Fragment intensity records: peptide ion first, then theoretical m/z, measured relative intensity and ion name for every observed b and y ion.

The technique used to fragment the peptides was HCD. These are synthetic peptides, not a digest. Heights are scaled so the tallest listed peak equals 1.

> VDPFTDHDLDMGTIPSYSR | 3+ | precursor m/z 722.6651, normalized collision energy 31
#1 mz=609.299; i=1.00; ion=y5
#2 mz=722.383; i=0.42; ion=y6
#3 mz=305.153; i=0.25; ion=y5^2+
#4 mz=512.246; i=0.09; ion=y4
#5 mz=976.446; i=0.09; ion=y17^2+
#6 mz=215.103; i=0.08; ion=b2
#7 mz=880.452; i=0.06; ion=y8
#8 mz=175.119; i=0.06; ion=y1
#9 mz=823.431; i=0.04; ion=y7
#10 mz=1011.493; i=0.03; ion=y9
#11 mz=1155.495; i=0.03; ion=b10
#12 mz=1444.605; i=0.03; ion=b13
#13 mz=1126.520; i=0.02; ion=y10
#14 mz=1343.557; i=0.02; ion=b12
#15 mz=262.151; i=0.02; ion=y2
#16 mz=312.155; i=0.02; ion=b3
#17 mz=425.214; i=0.02; ion=y3
#18 mz=927.920; i=0.02; ion=y16^2+
#19 mz=854.386; i=0.02; ion=y15^2+
#20 mz=1286.536; i=0.01; ion=b11
#21 mz=1040.468; i=0.01; ion=b9
#22 mz=746.348; i=0.01; ion=y13^2+
#23 mz=722.806; i=0.01; ion=b13^2+
#24 mz=1707.764; i=0.01; ion=y15
#25 mz=1491.690; i=0.01; ion=y13
#26 mz=927.384; i=0.01; ion=b8
#27 mz=1239.604; i=0.01; ion=y11
#28 mz=1033.960; i=0.01; ion=y18^2+
#29 mz=520.738; i=0.01; ion=b9^2+
#30 mz=643.772; i=0.01; ion=b11^2+
#31 mz=361.695; i=0.01; ion=y6^2+
#32 mz=779.348; i=0.01; ion=b14^2+
#33 mz=213.111; i=0.01; ion=y3^2+
#34 mz=672.282; i=0.01; ion=b12^2+
#35 mz=560.271; i=0.01; ion=b5
#36 mz=1354.631; i=0.01; ion=y12
#37 mz=675.298; i=0.01; ion=b6
#38 mz=459.224; i=0.01; ion=b4

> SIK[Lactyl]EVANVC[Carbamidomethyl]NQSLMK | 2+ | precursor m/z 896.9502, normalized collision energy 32
#1 mz=401.239; i=1.00; ion=b3
#2 mz=147.113; i=0.65; ion=y1
#3 mz=530.282; i=0.53; ion=b4
#4 mz=201.123; i=0.33; ion=b2
#5 mz=478.269; i=0.29; ion=y4
#6 mz=720.371; i=0.26; ion=y6
#7 mz=629.350; i=0.23; ion=b5
#8 mz=278.153; i=0.18; ion=y2
#9 mz=1402.663; i=0.10; ion=b12
#10 mz=1263.618; i=0.09; ion=y11
#11 mz=606.328; i=0.08; ion=y5
#12 mz=700.388; i=0.05; ion=b6
#13 mz=391.237; i=0.05; ion=y3
#14 mz=814.430; i=0.04; ion=b7
#15 mz=1187.573; i=0.04; ion=b10
#16 mz=979.470; i=0.04; ion=y8
#17 mz=1164.550; i=0.03; ion=y10
#18 mz=1392.661; i=0.02; ion=y12

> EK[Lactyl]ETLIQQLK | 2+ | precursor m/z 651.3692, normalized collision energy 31
#1 mz=516.314; i=1.00; ion=y4
#2 mz=147.113; i=0.94; ion=y1
#3 mz=972.572; i=0.84; ion=y8
#4 mz=330.166; i=0.78; ion=b2
#5 mz=388.255; i=0.62; ion=y3
#6 mz=629.398; i=0.60; ion=y5
#7 mz=843.530; i=0.56; ion=y7
#8 mz=742.482; i=0.48; ion=y6
#9 mz=260.197; i=0.24; ion=y2
#10 mz=459.209; i=0.16; ion=b3
#11 mz=673.340; i=0.08; ion=b5
#12 mz=315.203; i=0.08; ion=y5^2+
#13 mz=586.848; i=0.06; ion=y9^2+
#14 mz=786.424; i=0.05; ion=b6
#15 mz=1172.688; i=0.04; ion=y9
#16 mz=914.483; i=0.03; ion=b7
#17 mz=422.269; i=0.03; ion=y7^2+

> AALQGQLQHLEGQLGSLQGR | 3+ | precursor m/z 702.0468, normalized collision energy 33
#1 mz=617.337; i=1.00; ion=y6
#2 mz=860.958; i=0.81; ion=y16^2+
#3 mz=1044.543; i=0.62; ion=y10
#4 mz=915.501; i=0.61; ion=y9
#5 mz=1157.627; i=0.45; ion=y11
#6 mz=730.421; i=0.43; ion=y7
#7 mz=1294.686; i=0.35; ion=y12
#8 mz=647.847; i=0.30; ion=y12^2+
#9 mz=143.081; i=0.24; ion=b2
#10 mz=256.166; i=0.22; ion=b3
#11 mz=560.315; i=0.17; ion=y5
#12 mz=981.529; i=0.15; ion=y18^2+
#13 mz=924.987; i=0.15; ion=y17^2+
#14 mz=360.199; i=0.15; ion=y3
#15 mz=768.418; i=0.12; ion=y14^2+
#16 mz=473.283; i=0.11; ion=y4
#17 mz=232.140; i=0.10; ion=y2
#18 mz=1422.745; i=0.10; ion=y13
#19 mz=175.119; i=0.10; ion=y1
#20 mz=858.479; i=0.10; ion=y8
#21 mz=384.224; i=0.05; ion=b4
#22 mz=711.876; i=0.05; ion=y13^2+
#23 mz=832.447; i=0.05; ion=y15^2+
#24 mz=1189.632; i=0.04; ion=b11
#25 mz=1246.654; i=0.03; ion=b12
#26 mz=1374.712; i=0.03; ion=b13
#27 mz=1535.829; i=0.03; ion=y14
#28 mz=1060.590; i=0.02; ion=b10
#29 mz=816.429; i=0.02; ion=b16^2+
#30 mz=947.506; i=0.02; ion=b9
#31 mz=682.388; i=0.02; ion=b7
#32 mz=569.304; i=0.02; ion=b6
#33 mz=441.246; i=0.02; ion=b5
#34 mz=810.447; i=0.01; ion=b8
#35 mz=595.320; i=0.01; ion=b11^2+
#36 mz=623.831; i=0.01; ion=b12^2+
#37 mz=1720.909; i=0.01; ion=y16
#38 mz=1017.048; i=0.01; ion=y19^2+
#39 mz=237.145; i=0.01; ion=y4^2+

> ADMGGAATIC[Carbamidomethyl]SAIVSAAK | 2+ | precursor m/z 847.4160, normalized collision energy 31
#1 mz=187.071; i=1.00; ion=b2
#2 mz=147.113; i=0.95; ion=y1
#3 mz=906.471; i=0.70; ion=y9
#4 mz=1019.555; i=0.47; ion=y10
#5 mz=1120.603; i=0.37; ion=y11
#6 mz=746.441; i=0.27; ion=y8
#7 mz=1191.640; i=0.24; ion=y12
#8 mz=376.219; i=0.21; ion=y4
#9 mz=218.150; i=0.19; ion=y2
#10 mz=432.155; i=0.10; ion=b5
#11 mz=510.281; i=0.08; ion=y10^2+
#12 mz=1376.720; i=0.07; ion=y15
#13 mz=574.229; i=0.07; ion=b7
#14 mz=475.287; i=0.07; ion=y5
#15 mz=659.409; i=0.07; ion=y7
#16 mz=688.864; i=0.05; ion=y15^2+
#17 mz=588.372; i=0.05; ion=y6
#18 mz=453.739; i=0.05; ion=y9^2+
#19 mz=318.112; i=0.04; ion=b3
#20 mz=375.133; i=0.04; ion=b4
#21 mz=1319.699; i=0.03; ion=y14
#22 mz=675.277; i=0.03; ion=b8

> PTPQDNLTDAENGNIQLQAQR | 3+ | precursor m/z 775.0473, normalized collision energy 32
#1 mz=175.119; i=1.00; ion=y1
#2 mz=743.416; i=0.70; ion=y6
#3 mz=374.215; i=0.44; ion=y3
#4 mz=502.273; i=0.42; ion=y4
#5 mz=615.357; i=0.41; ion=y5
#6 mz=199.108; i=0.18; ion=b2
#7 mz=1141.607; i=0.17; ion=y10
#8 mz=982.448; i=0.17; ion=b9
#9 mz=303.178; i=0.15; ion=y2
#10 mz=1027.564; i=0.15; ion=y9
#11 mz=970.543; i=0.12; ion=y8
#12 mz=856.500; i=0.12; ion=y7
#13 mz=424.219; i=0.11; ion=b4
#14 mz=653.289; i=0.11; ion=b6
#15 mz=539.246; i=0.05; ion=b5
#16 mz=635.829; i=0.04; ion=y11^2+
#17 mz=1182.527; i=0.02; ion=b11
#18 mz=1341.687; i=0.02; ion=y12
#19 mz=1580.719; i=0.02; ion=b15
#20 mz=1053.485; i=0.02; ion=b10
#21 mz=950.461; i=0.01; ion=y17^2+
#22 mz=779.384; i=0.01; ion=y14^2+
#23 mz=372.212; i=0.01; ion=y6^2+
#24 mz=867.421; i=0.01; ion=b8

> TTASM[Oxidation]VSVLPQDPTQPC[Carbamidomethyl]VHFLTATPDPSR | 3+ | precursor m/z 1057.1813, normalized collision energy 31
#1 mz=359.204; i=1.00; ion=y3
#2 mz=571.283; i=0.31; ion=y5
#3 mz=607.276; i=0.19; ion=b6
#4 mz=672.331; i=0.15; ion=y6
#5 mz=175.119; i=0.13; ion=y1
#6 mz=474.231; i=0.12; ion=y4
#7 mz=844.416; i=0.11; ion=y8
#8 mz=743.368; i=0.11; ion=y7
#9 mz=957.500; i=0.10; ion=y9
#10 mz=508.207; i=0.10; ion=b5
#11 mz=694.308; i=0.09; ion=b7
#12 mz=906.460; i=0.09; ion=b9
#13 mz=1241.627; i=0.08; ion=y11
#14 mz=793.376; i=0.06; ion=b8
#15 mz=361.172; i=0.05; ion=b4
#16 mz=203.103; i=0.04; ion=b2
#17 mz=621.317; i=0.04; ion=y11^2+
#18 mz=1131.571; i=0.04; ion=b11
#19 mz=1484.221; i=0.02; ion=y27^2+
#20 mz=274.140; i=0.02; ion=b3
#21 mz=262.151; i=0.02; ion=y2
#22 mz=1340.696; i=0.02; ion=y12
#23 mz=1238.618; i=0.02; ion=y22^2+
#24 mz=372.188; i=0.02; ion=y7^2+
#25 mz=1132.542; i=0.01; ion=y20^2+
#26 mz=1214.088; i=0.01; ion=b22^2+
#27 mz=1498.212; i=0.01; ion=b28^2+
#28 mz=1104.568; i=0.01; ion=y10
#29 mz=863.422; i=0.01; ion=y15^2+
#30 mz=1246.598; i=0.01; ion=b12
#31 mz=1107.022; i=0.01; ion=b20^2+
#32 mz=1003.513; i=0.01; ion=b10
#33 mz=1572.757; i=0.01; ion=b15
#34 mz=1019.986; i=0.01; ion=y18^2+
#35 mz=1084.016; i=0.01; ion=y19^2+

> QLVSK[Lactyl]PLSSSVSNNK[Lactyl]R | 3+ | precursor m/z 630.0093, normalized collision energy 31
#1 mz=690.353; i=1.00; ion=y5
#2 mz=1050.517; i=0.39; ion=y9
#3 mz=963.485; i=0.39; ion=y8
#4 mz=603.321; i=0.26; ion=y4
#5 mz=175.119; i=0.26; ion=y1
#6 mz=789.421; i=0.26; ion=y6
#7 mz=242.150; i=0.24; ion=b2
#8 mz=876.453; i=0.23; ion=y7
#9 mz=428.250; i=0.21; ion=b4
#10 mz=628.366; i=0.20; ion=b5
#11 mz=630.831; i=0.18; ion=y11^2+
#12 mz=363.213; i=0.17; ion=b6^2+
#13 mz=489.278; i=0.16; ion=y3
#14 mz=419.755; i=0.15; ion=b7^2+
#15 mz=345.680; i=0.15; ion=y5^2+
#16 mz=582.304; i=0.14; ion=y10^2+
#17 mz=341.218; i=0.13; ion=b3
#18 mz=245.143; i=0.09; ion=y3^2+
#19 mz=314.687; i=0.09; ion=b5^2+
#20 mz=302.164; i=0.07; ion=y4^2+
#21 mz=375.235; i=0.07; ion=y2
#22 mz=395.214; i=0.06; ion=y6^2+
#23 mz=725.419; i=0.06; ion=b6
#24 mz=1260.654; i=0.06; ion=y11
#25 mz=482.246; i=0.03; ion=y8^2+
#26 mz=925.535; i=0.03; ion=b8
#27 mz=463.271; i=0.03; ion=b8^2+
#28 mz=838.503; i=0.02; ion=b7
#29 mz=525.762; i=0.01; ion=y9^2+
#30 mz=1163.601; i=0.01; ion=y10
#31 mz=550.303; i=0.01; ion=b10^2+
#32 mz=730.889; i=0.01; ion=y12^2+
#33 mz=1012.567; i=0.01; ion=b9

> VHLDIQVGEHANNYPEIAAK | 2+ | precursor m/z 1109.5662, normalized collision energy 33
#1 mz=237.135; i=1.00; ion=b2
#2 mz=465.246; i=0.70; ion=b4
#3 mz=628.366; i=0.61; ion=y6
#4 mz=350.219; i=0.41; ion=b3
#5 mz=706.388; i=0.40; ion=b6
#6 mz=1413.676; i=0.40; ion=y13
#7 mz=991.503; i=0.30; ion=y18^2+
#8 mz=991.521; i=0.30; ion=b9
#9 mz=1590.766; i=0.29; ion=b14
#10 mz=578.330; i=0.29; ion=b5
#11 mz=289.187; i=0.28; ion=y3
#12 mz=805.457; i=0.28; ion=b7
#13 mz=795.887; i=0.26; ion=b14^2+
#14 mz=908.934; i=0.25; ion=b16^2+
#15 mz=402.271; i=0.21; ion=y4
#16 mz=1227.612; i=0.20; ion=y11
#17 mz=714.355; i=0.18; ion=b13^2+
#18 mz=1019.516; i=0.18; ion=y9
#19 mz=1512.744; i=0.18; ion=y14
#20 mz=1090.553; i=0.16; ion=y10
#21 mz=1199.617; i=0.14; ion=b11
#22 mz=1060.032; i=0.13; ion=y19^2+
#23 mz=1427.703; i=0.13; ion=b13
#24 mz=965.476; i=0.13; ion=b17^2+
#25 mz=218.150; i=0.13; ion=y2
#26 mz=147.113; i=0.13; ion=y1
#27 mz=791.430; i=0.12; ion=y7
#28 mz=1868.914; i=0.12; ion=y17
#29 mz=657.333; i=0.11; ion=b12^2+
#30 mz=1313.660; i=0.10; ion=b12
#31 mz=1128.580; i=0.07; ion=b10
#32 mz=1000.995; i=0.07; ion=b18^2+
#33 mz=905.473; i=0.06; ion=y8
#34 mz=1981.998; i=0.06; ion=y18

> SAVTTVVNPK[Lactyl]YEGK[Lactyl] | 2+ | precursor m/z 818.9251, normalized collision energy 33
#1 mz=865.430; i=1.00; ion=y6
#2 mz=276.155; i=0.95; ion=y2
#3 mz=219.134; i=0.47; ion=y1
#4 mz=258.145; i=0.46; ion=b3
#5 mz=568.261; i=0.29; ion=y4
#6 mz=1379.705; i=0.20; ion=y11
#7 mz=159.076; i=0.19; ion=b2
#8 mz=1361.695; i=0.15; ion=b12
#9 mz=559.309; i=0.15; ion=b6
#10 mz=359.193; i=0.14; ion=b4
#11 mz=460.240; i=0.14; ion=b5
#12 mz=979.473; i=0.10; ion=y7
#13 mz=405.198; i=0.09; ion=y3
#14 mz=768.377; i=0.07; ion=y5
#15 mz=690.356; i=0.05; ion=y11^2+
#16 mz=1232.652; i=0.04; ion=b11
#17 mz=681.351; i=0.04; ion=b12^2+

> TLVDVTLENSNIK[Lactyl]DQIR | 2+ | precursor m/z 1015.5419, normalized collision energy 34
#1 mz=429.234; i=1.00; ion=b4
#2 mz=175.119; i=0.74; ion=y1
#3 mz=629.350; i=0.49; ion=b6
#4 mz=742.435; i=0.22; ion=b7
#5 mz=215.139; i=0.17; ion=b2
#6 mz=871.477; i=0.09; ion=b8
#7 mz=731.405; i=0.09; ion=y5
#8 mz=314.207; i=0.08; ion=b3
#9 mz=528.303; i=0.07; ion=b5
#10 mz=1299.679; i=0.05; ion=b12
#11 mz=1614.822; i=0.05; ion=b14